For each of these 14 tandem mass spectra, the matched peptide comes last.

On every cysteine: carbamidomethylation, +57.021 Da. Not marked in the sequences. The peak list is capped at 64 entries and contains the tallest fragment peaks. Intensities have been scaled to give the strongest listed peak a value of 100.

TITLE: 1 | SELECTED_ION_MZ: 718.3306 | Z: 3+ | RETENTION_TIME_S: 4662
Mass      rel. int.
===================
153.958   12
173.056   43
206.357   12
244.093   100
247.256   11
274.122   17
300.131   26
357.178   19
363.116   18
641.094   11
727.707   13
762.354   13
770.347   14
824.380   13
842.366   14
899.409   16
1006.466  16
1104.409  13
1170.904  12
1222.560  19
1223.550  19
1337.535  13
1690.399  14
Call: DGAILCMAVSEHVENAGVHSG
Est. probability: 90%
Mass error: +1.0 ppm
Share of listed intensity explained: 65%
Cleavages seen: 9 of 20
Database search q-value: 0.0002
Assignments:
300.13 → y3+
770.35 → y8+
1006.47 → y10+
1222.56 → y12+
762.35 → y15++
842.37 → y16++
173.06 → b2+
244.09 → b3+
357.18 → b4+
274.12 → int(LC)
363.12 → int(CMA)

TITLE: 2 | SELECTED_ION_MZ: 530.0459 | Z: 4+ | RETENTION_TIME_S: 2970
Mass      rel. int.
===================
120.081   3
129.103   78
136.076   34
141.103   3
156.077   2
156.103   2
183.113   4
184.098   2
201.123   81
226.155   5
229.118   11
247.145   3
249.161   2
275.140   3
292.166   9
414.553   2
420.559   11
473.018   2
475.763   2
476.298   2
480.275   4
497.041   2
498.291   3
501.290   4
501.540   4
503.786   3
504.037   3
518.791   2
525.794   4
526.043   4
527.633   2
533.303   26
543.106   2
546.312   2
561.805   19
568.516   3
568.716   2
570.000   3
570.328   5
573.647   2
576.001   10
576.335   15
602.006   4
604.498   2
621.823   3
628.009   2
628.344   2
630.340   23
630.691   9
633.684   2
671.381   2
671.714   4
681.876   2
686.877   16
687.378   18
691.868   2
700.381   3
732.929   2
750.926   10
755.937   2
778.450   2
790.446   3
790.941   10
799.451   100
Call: DLYKPKLHYLSRRNNIS
Est. probability: 99%
Mass error: +0.2 ppm
Share of listed intensity explained: 72%
Cleavages seen: 11 of 16
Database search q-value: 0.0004
Assignments:
480.28 → y8++
561.81 → y9++
630.34 → y10++
420.56 → y10+++
686.88 → y11++
750.93 → y12++
799.45 → y13++
533.30 → y13+++
576.00 → y14+++
473.02 → y15++++
501.29 → y16++++
229.12 → b2+
498.29 → b8++
633.68 → b15+++
671.38 → b16+++
621.82 → y10-NH3++
790.45 → y13-H2O++
790.94 → y13-NH3++
201.12 → a2+
525.79 → precursor-NH3++++
226.16 → int(KP)
292.17 → int(YK)
476.30 → int(PKLH)
136.08 → immonium Y
501.54 → y16++++ 13C
526.04 → precursor-NH3++++ 13C
576.34 → y14+++ 13C
671.71 → b16+++ 13C
687.38 → y11++ 13C

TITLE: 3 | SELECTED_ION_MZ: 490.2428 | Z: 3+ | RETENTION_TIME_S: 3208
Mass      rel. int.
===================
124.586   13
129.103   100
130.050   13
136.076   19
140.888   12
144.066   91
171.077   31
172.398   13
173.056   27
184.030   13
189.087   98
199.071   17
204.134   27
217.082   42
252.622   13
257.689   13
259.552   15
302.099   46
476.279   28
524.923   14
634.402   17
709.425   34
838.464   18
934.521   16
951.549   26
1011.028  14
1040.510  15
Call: DTDGELETKLYKG
Est. probability: 90%
Mass error: -1.9 ppm
Share of listed intensity explained: 51%
Cleavages seen: 5 of 12
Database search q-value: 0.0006
Assignments:
204.13 → y2+
709.43 → y6+
838.46 → y7+
951.55 → y8+
476.28 → y8++
217.08 → b2+
934.52 → y8-NH3+
199.07 → b2-H2O+
189.09 → a2+
173.06 → int(DG)
302.10 → int(DGE)
136.08 → immonium Y

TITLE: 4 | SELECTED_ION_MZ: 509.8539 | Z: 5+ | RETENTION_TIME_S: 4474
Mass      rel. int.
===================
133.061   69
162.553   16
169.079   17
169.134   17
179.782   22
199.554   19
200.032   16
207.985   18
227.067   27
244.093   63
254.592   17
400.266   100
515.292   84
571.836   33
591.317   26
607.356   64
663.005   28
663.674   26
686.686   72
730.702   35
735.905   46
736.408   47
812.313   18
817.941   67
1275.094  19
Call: DQLMASEHYAADAIDDKRRQVL
Est. probability: 90%
Mass error: -2.3 ppm
Share of listed intensity explained: 58%
Cleavages seen: 8 of 21
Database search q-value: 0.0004
Assignments:
400.27 → y6++
515.29 → y8++
571.84 → y9++
607.36 → y10++
735.91 → y13++
663.01 → y17+++
686.69 → y18+++
244.09 → b2+
227.07 → b2-NH3+
736.41 → y13++ 13C

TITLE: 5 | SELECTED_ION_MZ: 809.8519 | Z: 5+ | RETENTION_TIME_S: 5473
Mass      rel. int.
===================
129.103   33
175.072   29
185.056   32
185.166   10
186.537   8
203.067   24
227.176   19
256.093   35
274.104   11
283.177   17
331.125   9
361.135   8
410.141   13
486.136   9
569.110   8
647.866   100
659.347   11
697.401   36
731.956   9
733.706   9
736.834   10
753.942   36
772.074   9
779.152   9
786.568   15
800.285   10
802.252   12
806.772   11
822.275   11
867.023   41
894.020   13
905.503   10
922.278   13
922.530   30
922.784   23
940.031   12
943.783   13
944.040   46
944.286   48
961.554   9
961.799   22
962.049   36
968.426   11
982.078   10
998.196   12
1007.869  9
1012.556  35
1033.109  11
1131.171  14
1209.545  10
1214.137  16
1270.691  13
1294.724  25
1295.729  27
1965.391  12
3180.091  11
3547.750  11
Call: DSASNTDITIRDKLKQPAQMVLLIVPGKPKQPQRATS
Est. probability: 90%
Mass error: +1.9 ppm
Share of listed intensity explained: 44%
Cleavages seen: 10 of 36
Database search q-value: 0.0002
Assignments:
659.35 → y6+
1012.56 → y9+
1294.72 → y12+
647.87 → y12++
697.40 → y13++
753.94 → y14++
867.02 → y16++
982.08 → y18++
203.07 → b2+
274.10 → b3+
361.14 → b4+
185.06 → b2-H2O+
256.09 → b3-H2O+
175.07 → a2+
283.18 → int(PGK)
331.13 → int(NTD)
1295.73 → y12+ 13C

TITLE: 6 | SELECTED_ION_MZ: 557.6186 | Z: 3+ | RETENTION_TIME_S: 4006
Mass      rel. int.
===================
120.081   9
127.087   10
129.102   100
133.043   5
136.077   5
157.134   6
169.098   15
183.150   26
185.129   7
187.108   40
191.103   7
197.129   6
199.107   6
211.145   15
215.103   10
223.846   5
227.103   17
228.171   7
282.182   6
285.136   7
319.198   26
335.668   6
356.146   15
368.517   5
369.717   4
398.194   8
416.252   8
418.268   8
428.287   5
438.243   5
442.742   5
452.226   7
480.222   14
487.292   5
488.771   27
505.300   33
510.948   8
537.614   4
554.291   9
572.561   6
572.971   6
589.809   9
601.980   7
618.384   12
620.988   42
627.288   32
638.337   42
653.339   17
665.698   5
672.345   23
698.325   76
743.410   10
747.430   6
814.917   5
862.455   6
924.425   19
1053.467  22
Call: DVQHFAPEEISVKTA
Est. probability: 99%
Mass error: +1.7 ppm
Share of listed intensity explained: 42%
Cleavages seen: 11 of 14
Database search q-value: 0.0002
Assignments:
191.10 → y2+
319.20 → y3+
418.27 → y4+
505.30 → y5+
618.38 → y6+
747.43 → y7+
215.10 → b2+
480.22 → b4+
627.29 → b5+
698.33 → b6+
398.19 → b7++
924.43 → b8+
1053.47 → b9+
487.29 → y5-H2O+
187.11 → a2+
452.23 → a4+
356.15 → int(PEE)
416.25 → int(SVKT)
428.29 → int(ISVK)
120.08 → immonium F

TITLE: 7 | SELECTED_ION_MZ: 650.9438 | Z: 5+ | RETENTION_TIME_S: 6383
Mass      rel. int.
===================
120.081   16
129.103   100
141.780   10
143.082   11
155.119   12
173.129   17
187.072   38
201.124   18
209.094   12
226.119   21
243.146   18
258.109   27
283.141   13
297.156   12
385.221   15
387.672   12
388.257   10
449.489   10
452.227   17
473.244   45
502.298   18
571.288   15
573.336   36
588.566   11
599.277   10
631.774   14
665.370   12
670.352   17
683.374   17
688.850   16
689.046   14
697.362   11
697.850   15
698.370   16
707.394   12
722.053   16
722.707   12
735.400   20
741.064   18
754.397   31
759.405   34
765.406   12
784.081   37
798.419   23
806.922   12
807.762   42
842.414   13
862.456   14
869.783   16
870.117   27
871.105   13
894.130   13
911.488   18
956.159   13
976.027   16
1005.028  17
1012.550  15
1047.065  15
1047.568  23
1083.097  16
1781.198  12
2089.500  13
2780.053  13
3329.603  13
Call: DAKHSAIDALDKELSKVSLAAGEAADAANKAVA
Est. probability: 90%
Mass error: -0.5 ppm
Share of listed intensity explained: 40%
Cleavages seen: 15 of 32
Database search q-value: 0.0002
Assignments:
388.26 → y4+
502.30 → y5+
573.34 → y6+
759.41 → y8+
187.07 → b2+
452.23 → b4+
697.85 → b13++
754.40 → b14++
911.49 → b17++
1047.07 → b20++
722.05 → b21+++
741.06 → b22+++
784.08 → b23+++
807.76 → b24+++
869.78 → b26+++
297.16 → b3-H2O+
688.85 → b13-H2O++
258.11 → int(AGE)
385.22 → int(AANK)
870.12 → b26+++ 13C
1047.57 → b20++ 13C

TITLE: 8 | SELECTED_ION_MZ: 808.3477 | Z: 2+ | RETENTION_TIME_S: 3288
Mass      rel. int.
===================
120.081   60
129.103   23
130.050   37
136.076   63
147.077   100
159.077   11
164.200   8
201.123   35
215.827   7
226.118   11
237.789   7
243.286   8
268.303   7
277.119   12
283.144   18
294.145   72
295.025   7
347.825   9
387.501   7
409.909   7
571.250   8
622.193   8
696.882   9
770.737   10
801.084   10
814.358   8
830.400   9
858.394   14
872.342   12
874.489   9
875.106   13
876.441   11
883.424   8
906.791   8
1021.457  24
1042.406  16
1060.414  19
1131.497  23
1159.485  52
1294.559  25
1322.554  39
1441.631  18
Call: DADPDRSDSTVYFQ
Est. probability: 90%
Mass error: +0.7 ppm
Share of listed intensity explained: 68%
Cleavages seen: 5 of 13
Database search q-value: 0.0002
Assignments:
147.08 → y1+
294.15 → y2+
872.34 → b8+
1060.41 → b10+
1159.49 → b11+
1322.55 → b12+
130.05 → y1-NH3+
277.12 → y2-NH3+
1042.41 → b10-H2O+
571.25 → b11-H2O++
159.08 → a2+
1131.50 → a11+
1294.56 → a12+
201.12 → int(TV)
120.08 → immonium F
136.08 → immonium Y

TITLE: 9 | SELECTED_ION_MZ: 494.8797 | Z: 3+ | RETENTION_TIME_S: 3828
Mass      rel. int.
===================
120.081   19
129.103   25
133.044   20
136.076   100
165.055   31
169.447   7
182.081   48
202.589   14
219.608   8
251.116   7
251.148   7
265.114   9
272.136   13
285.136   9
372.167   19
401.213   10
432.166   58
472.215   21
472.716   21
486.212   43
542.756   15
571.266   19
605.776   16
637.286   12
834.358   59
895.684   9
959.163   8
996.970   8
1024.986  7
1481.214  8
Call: DRCPASFHLGCY
Est. probability: 99%
Mass error: -0.5 ppm
Share of listed intensity explained: 67%
Cleavages seen: 8 of 11
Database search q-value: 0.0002
Assignments:
182.08 → y1+
272.14 → b2+
432.17 → b3+
265.11 → b4++
834.36 → b7+
486.21 → b8++
542.76 → b9++
571.27 → b10++
251.15 → int(HL)
285.14 → int(FH)
372.17 → int(SFH)
120.08 → immonium F
133.04 → immonium C(cam)
136.08 → immonium Y

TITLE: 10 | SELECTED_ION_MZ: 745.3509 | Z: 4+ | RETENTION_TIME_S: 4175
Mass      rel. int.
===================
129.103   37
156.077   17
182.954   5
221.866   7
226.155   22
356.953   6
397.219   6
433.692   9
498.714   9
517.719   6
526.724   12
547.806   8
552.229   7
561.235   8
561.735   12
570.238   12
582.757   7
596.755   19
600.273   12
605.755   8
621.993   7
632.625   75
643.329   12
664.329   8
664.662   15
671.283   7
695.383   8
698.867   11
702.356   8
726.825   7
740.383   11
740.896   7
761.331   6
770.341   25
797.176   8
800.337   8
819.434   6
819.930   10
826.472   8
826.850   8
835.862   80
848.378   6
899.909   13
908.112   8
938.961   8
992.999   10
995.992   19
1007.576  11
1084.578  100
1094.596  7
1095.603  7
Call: DHRGIDGDEGSAMLEDSVSPSKANIIQH
Est. probability: 90%
Mass error: -3.0 ppm
Share of listed intensity explained: 24%
Cleavages seen: 10 of 27
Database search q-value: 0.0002
Assignments:
156.08 → y1+
397.22 → y3+
695.38 → y6+
1007.58 → y9+
1094.60 → y10+
547.81 → y10++
819.43 → y15++
433.69 → b8++
526.72 → b10++
570.24 → b11++
605.76 → b12++
671.28 → b13++
848.38 → b8-H2O+
517.72 → b10-H2O++
561.24 → b11-H2O++
561.74 → b11-NH3++
596.76 → b12-H2O++
819.93 → y15++ 13C
1095.60 → y10+ 13C

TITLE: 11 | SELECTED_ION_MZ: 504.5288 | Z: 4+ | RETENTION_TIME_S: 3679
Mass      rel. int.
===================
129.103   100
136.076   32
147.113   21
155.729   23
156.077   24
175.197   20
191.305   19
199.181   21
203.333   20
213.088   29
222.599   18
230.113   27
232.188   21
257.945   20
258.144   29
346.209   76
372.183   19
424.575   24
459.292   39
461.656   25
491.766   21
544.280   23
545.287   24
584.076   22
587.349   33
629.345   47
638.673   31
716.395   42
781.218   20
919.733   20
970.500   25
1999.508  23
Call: DKIKMNDKNVLEQIAQK
Est. probability: 90%
Mass error: -1.0 ppm
Share of listed intensity explained: 38%
Cleavages seen: 6 of 16
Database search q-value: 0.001
Assignments:
147.11 → y1+
346.21 → y3+
459.29 → y4+
587.35 → y5+
716.40 → y6+
544.28 → b9++
129.10 → y1-H2O+
258.14 → y2-NH3+

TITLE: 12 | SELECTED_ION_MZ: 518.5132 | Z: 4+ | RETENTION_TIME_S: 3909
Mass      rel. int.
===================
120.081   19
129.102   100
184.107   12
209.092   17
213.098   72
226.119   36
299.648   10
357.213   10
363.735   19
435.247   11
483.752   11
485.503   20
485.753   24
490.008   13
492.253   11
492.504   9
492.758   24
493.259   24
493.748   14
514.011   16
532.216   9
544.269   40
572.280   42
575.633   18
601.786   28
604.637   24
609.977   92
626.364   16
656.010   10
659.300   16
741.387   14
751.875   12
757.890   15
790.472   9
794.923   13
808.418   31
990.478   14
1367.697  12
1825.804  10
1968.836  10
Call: DKIRQLDDTANRLMSTHG
Est. probability: 90%
Mass error: -1.9 ppm
Share of listed intensity explained: 49%
Cleavages seen: 8 of 17
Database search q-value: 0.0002
Assignments:
213.10 → y2+
532.22 → y5+
493.75 → y9++
544.27 → y10++
601.79 → y11++
659.30 → y12++
572.28 → y15+++
609.98 → y16+++
357.21 → b3+
435.25 → b7++
492.76 → b8++
226.12 → b2-H2O+
483.75 → b8-H2O++
514.01 → precursor-H2O++++
493.26 → b8++ 13C

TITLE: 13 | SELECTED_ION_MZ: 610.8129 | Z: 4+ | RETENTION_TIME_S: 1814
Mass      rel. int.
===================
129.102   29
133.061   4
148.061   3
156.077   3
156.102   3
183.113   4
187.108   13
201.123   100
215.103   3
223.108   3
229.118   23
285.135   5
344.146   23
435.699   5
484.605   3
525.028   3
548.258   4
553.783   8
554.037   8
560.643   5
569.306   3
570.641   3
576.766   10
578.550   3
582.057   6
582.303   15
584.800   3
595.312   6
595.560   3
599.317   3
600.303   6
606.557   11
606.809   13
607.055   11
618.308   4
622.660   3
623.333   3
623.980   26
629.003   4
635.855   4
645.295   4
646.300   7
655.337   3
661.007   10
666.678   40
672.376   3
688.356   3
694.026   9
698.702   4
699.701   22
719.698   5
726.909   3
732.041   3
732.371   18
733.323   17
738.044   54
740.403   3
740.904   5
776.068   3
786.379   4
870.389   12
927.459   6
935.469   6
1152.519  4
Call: DIDVKAARPGKHGPQHSMRPEN
Est. probability: 99%
Mass error: +1.4 ppm
Share of listed intensity explained: 73%
Cleavages seen: 14 of 21
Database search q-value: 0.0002
Assignments:
133.06 → y1+
646.30 → y5+
733.32 → y6+
870.39 → y7+
435.70 → y7++
548.26 → y9++
1152.52 → y10+
576.77 → y10++
645.30 → y11++
786.38 → y14++
600.30 → y16+++
935.47 → y17++
623.98 → y17+++
666.68 → y18+++
699.70 → y19+++
525.03 → y19++++
738.04 → y20+++
553.78 → y20++++
582.06 → y21++++
229.12 → b2+
344.15 → b3+
635.86 → b12-H2O++
201.12 → a2+
606.56 → precursor-NH3++++
187.11 → int(DV-CO)
215.10 → int(DV)
554.04 → y20++++ 13C
582.30 → y21++++ 13C
606.81 → precursor-NH3++++ 13C
607.06 → precursor-NH3++++ 13C2

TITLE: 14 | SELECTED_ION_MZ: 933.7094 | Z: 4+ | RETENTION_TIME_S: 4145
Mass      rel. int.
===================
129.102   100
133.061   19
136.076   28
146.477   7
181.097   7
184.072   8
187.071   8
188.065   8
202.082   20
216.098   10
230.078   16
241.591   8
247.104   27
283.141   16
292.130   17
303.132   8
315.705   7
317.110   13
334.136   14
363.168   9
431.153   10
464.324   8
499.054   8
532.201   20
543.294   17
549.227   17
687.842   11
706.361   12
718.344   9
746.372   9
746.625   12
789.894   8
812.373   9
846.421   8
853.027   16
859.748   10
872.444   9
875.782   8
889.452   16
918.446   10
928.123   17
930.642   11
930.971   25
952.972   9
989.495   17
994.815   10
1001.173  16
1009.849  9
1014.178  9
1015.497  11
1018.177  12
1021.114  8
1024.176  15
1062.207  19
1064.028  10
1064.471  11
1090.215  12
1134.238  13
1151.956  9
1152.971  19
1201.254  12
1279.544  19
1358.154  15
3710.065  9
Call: DLKWYEGGDGTEKAKVTTFGGGSKVGTQTAITNSNN
Est. probability: 90%
Mass error: +0.3 ppm
Share of listed intensity explained: 37%
Cleavages seen: 11 of 35
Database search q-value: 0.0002
Assignments:
133.06 → y1+
247.10 → y2+
334.14 → y3+
549.23 → y5+
746.37 → y15++
543.29 → b4+
706.36 → b5+
1064.47 → b9+
889.45 → b16++
1064.03 → b19++
1024.18 → b30+++
230.08 → y2-NH3+
317.11 → y3-NH3+
431.15 → y4-NH3+
532.20 → y5-NH3+
918.45 → y19-H2O++
930.97 → b17-H2O++
184.07 → int(GGS-H2O)
202.08 → int(GGS)
303.13 → int(TNS)
363.17 → int(TFGG)
136.08 → immonium Y

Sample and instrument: Source species: Trichoplusia ni. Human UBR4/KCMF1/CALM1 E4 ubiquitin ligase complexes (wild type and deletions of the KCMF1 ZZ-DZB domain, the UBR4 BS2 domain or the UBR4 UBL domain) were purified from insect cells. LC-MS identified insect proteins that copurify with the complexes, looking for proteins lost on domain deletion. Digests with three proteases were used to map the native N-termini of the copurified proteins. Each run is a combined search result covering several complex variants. Conditions of this sample: strain: High Five cells; material: purified recombinant human UBR4/KCMF1/CALM1 complex with copurified insect proteins; extract: HisTrap affinity and size-exclusion purification. Protease used: Asp-N. MS2 spectra: HCD, acquired on Orbitrap Exploris 480.